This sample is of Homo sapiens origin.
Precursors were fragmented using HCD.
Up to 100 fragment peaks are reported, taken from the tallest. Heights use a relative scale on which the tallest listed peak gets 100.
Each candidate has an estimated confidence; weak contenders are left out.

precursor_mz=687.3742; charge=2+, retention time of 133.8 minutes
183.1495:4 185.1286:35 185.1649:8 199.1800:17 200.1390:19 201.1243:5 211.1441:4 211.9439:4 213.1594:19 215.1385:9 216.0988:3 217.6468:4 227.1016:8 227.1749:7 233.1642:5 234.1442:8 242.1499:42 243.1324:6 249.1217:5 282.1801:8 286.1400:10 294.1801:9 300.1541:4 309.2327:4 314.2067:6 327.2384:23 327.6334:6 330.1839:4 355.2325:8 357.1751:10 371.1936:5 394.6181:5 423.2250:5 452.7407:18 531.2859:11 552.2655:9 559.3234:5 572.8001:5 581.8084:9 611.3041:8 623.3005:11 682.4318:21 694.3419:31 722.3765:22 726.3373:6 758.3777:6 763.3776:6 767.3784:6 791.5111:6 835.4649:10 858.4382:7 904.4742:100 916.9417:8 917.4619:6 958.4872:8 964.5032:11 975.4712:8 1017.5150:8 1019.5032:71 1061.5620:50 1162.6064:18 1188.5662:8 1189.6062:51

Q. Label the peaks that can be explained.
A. 183.1495 -> int. PI-CO, 185.1286 -> b(2), 211.1441 -> int. PI, 242.1499 -> b(3), 282.1801 -> int. PIA, 286.1400 -> int. GID, 294.1801 -> y(2), 327.2384 -> a(4), 355.2325 -> b(4), 423.2250 -> y(3), 452.7407 -> y(8)^2, 552.2655 -> y(4), 611.3041 -> int. PIAAEE, 623.3005 -> y(5), 694.3419 -> y(6), 904.4742 -> y(8), 1019.5032 -> y(9), 1189.6062 -> y(11)

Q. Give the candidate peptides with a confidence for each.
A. ALGIDPIAAEEFK (confidence 99%)

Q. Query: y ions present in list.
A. y2, y3, y4, y5, y6, y8, y9 and y11.

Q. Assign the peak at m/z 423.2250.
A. m/z 423.2250 corresponds to y(3), i.e. the last 3 residues (EFK), charge 1+.

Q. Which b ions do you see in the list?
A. b2, b3 and b4.